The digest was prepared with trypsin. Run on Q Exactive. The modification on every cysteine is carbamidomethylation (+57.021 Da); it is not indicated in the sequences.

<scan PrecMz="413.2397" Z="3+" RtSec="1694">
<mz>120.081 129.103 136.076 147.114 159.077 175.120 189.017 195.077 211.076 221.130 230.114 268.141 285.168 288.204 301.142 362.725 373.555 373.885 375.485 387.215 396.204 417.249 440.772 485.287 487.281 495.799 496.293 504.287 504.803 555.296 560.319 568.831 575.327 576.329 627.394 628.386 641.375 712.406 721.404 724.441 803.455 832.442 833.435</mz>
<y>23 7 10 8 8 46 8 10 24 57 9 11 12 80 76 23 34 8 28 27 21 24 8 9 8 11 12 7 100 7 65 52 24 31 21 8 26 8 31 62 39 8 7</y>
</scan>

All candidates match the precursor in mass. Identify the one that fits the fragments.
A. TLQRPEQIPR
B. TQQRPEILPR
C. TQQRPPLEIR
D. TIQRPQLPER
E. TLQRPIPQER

Answer: C

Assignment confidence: 99%
Assignments:
| m/z | ion |
|---|---|
| 175.120 | y1 |
| 230.114 | b2 |
| 285.168 | int. QR |
| 288.204 | y2 |
| 362.725 | y6 2+ |
| 417.249 | y3 |
| 440.772 | y7 2+ |
| 495.799 | y8-H2O 2+ |
| 496.293 | y8-NH3 2+ |
| 504.803 | y8 2+ |
| 560.319 | y9-NH3 2+ |
| 568.831 | y9 2+ |
| 627.394 | y5 |
| 724.441 | y6 |
| 803.455 | b7-H2O |